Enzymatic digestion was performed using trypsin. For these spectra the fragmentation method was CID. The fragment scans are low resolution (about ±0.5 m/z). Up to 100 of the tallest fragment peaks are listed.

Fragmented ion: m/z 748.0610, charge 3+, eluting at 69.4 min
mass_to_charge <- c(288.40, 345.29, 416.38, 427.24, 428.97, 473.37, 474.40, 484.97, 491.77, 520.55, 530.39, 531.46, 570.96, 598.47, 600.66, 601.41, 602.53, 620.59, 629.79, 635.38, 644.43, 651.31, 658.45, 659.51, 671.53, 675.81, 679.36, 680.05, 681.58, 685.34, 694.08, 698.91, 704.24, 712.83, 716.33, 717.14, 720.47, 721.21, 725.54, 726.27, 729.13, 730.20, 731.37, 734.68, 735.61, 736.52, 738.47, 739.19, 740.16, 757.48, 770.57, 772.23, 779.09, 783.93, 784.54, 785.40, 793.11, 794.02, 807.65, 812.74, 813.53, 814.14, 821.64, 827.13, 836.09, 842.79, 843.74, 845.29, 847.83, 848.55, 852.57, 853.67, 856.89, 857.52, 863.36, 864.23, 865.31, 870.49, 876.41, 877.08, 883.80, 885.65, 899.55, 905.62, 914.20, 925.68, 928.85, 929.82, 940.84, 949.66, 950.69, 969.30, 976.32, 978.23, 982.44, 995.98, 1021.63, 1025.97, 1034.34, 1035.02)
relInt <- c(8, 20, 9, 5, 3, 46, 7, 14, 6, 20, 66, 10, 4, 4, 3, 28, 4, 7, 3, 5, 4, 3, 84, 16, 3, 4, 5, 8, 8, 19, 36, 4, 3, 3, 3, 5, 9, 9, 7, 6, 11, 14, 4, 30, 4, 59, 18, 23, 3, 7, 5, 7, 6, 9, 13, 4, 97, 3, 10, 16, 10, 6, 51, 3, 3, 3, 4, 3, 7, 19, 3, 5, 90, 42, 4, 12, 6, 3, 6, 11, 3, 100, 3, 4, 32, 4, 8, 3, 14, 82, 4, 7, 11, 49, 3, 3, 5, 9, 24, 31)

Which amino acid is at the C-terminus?
Arginine [R].

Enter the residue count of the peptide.
Peptide length = 22 residues.

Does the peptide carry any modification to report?
No, nothing to report.

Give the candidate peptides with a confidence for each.
QYPVIDHTFDAVVVGAGGAGLR (confidence 98%)

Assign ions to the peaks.
y2+ +LR 288.40
y3+ +G 345.29
y4+ +A 416.38
y5+ +G 473.37
y6+ +G 530.39
y8+ +GA 658.45
y9+ +V 757.48
y20++ 976.32
b12++ 694.08
b14++ +VV 793.11
b16++ +GA 856.89
b17++ +G 885.65
b18++ +G 914.20
b19++ +A 949.66
b20++ +G 978.23
b21++ +L 1035.02
b13-H2O++ 734.68
b14-H2O++ 783.93
y7+ or b5+ 601.41
y17++ or b15++ 821.64
y5+ isotope 474.40
y6+ isotope 531.46
y8+ isotope 659.51